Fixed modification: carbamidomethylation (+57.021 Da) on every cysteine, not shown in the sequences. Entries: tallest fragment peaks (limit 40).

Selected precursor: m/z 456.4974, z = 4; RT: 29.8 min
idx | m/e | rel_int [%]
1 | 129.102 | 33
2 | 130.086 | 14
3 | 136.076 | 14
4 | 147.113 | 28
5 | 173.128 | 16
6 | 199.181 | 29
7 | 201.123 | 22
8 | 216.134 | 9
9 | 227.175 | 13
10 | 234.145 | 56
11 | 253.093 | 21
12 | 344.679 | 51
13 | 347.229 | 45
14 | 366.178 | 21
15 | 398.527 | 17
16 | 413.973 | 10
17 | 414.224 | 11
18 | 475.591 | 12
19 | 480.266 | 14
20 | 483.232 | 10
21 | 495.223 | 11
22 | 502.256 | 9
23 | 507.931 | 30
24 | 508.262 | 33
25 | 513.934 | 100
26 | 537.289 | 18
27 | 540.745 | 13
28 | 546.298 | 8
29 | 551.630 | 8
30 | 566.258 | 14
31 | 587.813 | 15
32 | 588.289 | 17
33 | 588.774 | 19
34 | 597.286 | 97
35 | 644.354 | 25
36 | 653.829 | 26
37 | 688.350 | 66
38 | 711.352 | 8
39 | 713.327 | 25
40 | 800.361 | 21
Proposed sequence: [Acetyl]-KIDHLTNNRNDLISK
Posterior probability: 90%
Alternatives: n/a
Bond coverage: 10 of 14
Source protein: AT-rich interactive domain-containing protein 4B (ARID4B, Q4LE39)
Species: Homo sapiens
Residues whose order the peaks leave open: N8-L12
Fragment assignments:
mz,ion
513.934,y13+++
234.145,y2
347.229,y3
129.102,y1-H2O
147.113,y1
644.354,y11++
366.178,internal IDH
537.289,y9++
587.813,y10++
480.266,y8++
130.086,y1-NH3
475.591,y12+++
414.224,y14++++ 13C
413.973,y14++++
216.134,y2-H2O
551.630,y14+++

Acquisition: The origin of the sample is Homo sapiens. The sample: strain: U2OS; treatment: hydroxyurea; time: 2 h; extract: His10-SUMO-2 conjugate purification (denaturing). These are HCD spectra.